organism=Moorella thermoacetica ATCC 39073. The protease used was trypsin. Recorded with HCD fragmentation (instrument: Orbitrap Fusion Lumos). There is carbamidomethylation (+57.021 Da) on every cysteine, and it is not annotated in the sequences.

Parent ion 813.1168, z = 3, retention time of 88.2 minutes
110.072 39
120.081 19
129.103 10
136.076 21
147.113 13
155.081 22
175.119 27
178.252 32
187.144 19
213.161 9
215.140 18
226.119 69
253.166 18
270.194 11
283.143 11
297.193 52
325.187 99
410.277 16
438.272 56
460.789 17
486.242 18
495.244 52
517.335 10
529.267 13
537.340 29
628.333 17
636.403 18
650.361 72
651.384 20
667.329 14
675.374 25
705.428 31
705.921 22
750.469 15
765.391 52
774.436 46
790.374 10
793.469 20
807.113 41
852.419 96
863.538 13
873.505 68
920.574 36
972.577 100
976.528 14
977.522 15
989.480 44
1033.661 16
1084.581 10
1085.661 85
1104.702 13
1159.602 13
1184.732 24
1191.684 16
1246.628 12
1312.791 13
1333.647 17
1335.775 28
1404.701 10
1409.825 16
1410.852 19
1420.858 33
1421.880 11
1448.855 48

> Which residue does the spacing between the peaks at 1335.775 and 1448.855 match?
The gap equals 113.080 and corresponds to leucine or isoleucine (L/I), which has a residue mass of 113.084.

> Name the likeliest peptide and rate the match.
IRPGQVVLGLASSGLHSN[Deamidated]GFSLAR
Estimated confidence: very strong, 98%
Not ruled out: none close

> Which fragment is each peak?
110.07 is immonium H; 120.08 is immonium F; 155.08 is int. PG; 175.12 is y1; 213.16 is int. VL; 253.17 is b2-NH3; 270.19 is b2; 283.14 is int. PGQ; 460.79 is b9 2+; 486.24 is y9-H2O 2+; 495.24 is y9 2+; 517.34 is b10 2+; 650.36 is y6; 651.38 is b6; 667.33 is y13 2+; 750.47 is b7; 765.39 is y7; 793.47 is b16 2+; 807.11 is prec-H2O 3+; 852.42 is y8; 863.54 is b8; 920.57 is b9; 989.48 is y9; 1033.66 is b10; 1084.58 is y22 2+; 1104.70 is b11; 1159.60 is y11; 1246.63 is y12; 1333.65 is y13; 1335.78 is b14; 1404.70 is y14; 1448.86 is b15

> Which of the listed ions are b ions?
b2, b6, b7, b8, b9, b10, b11, b14, b15 and b16.